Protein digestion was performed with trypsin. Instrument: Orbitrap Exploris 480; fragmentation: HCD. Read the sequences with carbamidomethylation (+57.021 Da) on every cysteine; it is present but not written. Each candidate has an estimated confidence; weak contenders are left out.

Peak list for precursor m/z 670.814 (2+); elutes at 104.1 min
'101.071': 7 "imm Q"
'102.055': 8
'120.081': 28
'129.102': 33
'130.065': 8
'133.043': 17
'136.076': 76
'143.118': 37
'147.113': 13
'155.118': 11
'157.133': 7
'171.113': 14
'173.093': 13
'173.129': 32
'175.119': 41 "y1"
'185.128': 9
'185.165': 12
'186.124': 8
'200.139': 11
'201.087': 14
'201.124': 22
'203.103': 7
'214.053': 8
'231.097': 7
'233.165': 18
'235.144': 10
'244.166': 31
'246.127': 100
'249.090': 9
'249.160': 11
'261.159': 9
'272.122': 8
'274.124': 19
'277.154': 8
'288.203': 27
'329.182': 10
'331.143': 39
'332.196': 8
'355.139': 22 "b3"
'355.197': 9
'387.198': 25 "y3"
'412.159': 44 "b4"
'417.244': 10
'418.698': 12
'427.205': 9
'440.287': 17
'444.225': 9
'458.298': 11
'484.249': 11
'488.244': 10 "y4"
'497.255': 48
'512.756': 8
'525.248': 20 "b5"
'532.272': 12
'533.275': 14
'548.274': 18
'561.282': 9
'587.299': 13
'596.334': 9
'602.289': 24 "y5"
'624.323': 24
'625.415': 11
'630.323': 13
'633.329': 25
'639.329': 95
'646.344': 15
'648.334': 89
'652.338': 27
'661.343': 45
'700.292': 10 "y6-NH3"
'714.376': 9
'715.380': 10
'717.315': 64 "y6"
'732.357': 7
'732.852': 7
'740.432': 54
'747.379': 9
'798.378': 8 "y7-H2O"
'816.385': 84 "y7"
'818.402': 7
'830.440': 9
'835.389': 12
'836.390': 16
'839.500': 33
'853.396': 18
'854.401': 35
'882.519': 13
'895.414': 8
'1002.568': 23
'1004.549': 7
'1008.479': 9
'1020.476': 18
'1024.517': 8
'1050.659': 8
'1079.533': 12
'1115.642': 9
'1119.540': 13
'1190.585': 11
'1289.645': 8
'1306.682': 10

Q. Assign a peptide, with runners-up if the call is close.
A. (-17.03)-QWGGIVDNTPDR (very strong)

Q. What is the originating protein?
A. Sarcosine oxidase subunit beta (soxB1, Q1MBR8, Rhizobium johnstonii), residues 336 to 347 (shared; other genes: 15).

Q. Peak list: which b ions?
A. b3, b4 and b5.

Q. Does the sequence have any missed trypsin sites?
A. No.